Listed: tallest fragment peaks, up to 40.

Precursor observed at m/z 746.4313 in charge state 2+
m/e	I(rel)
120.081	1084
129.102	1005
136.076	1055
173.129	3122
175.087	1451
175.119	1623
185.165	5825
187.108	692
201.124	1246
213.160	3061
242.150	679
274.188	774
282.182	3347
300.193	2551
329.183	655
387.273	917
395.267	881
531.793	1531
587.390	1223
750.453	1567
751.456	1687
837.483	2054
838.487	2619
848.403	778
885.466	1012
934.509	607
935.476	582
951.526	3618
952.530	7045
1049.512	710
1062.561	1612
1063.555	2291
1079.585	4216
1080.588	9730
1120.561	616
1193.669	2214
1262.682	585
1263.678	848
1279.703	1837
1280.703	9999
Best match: IVSIQNSYSLLVR
Confidence: almost certain, 99%
Close rivals: none close
Modifications: none | Chemical formula: C67H114N18O20 | Precursor mass error: +1.6 ppm | Bonds covered: 10 of 12 | Neutral mass: 1490.848 Da
Marked peaks:
175.12,y1
274.19,y2
387.27,y3
587.39,y5
750.45,y6
837.48,y7
951.53,y8
1079.59,y9
1279.70,y11
213.16,b2
300.19,b3
1062.56,y9-NH3
1262.68,y11-NH3
282.18,b3-H2O
395.27,b4-H2O
185.17,a2
173.13,internal SI-CO
187.11,internal VS
201.12,internal SI
242.15,internal IQ
329.18,internal SIQ
136.08,Y immonium
1263.68,y11-NH3 isotope

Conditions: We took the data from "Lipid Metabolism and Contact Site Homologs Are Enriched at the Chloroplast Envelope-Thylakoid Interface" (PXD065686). The sample was prepared from Lathyrus oleraceus. Sample conditions: material: chloroplast membrane fraction; extract: sucrose gradient membrane fraction, in-gel tryptic digest. The sample was digested using trypsin. Acquisition instrument: Orbitrap Eclipse.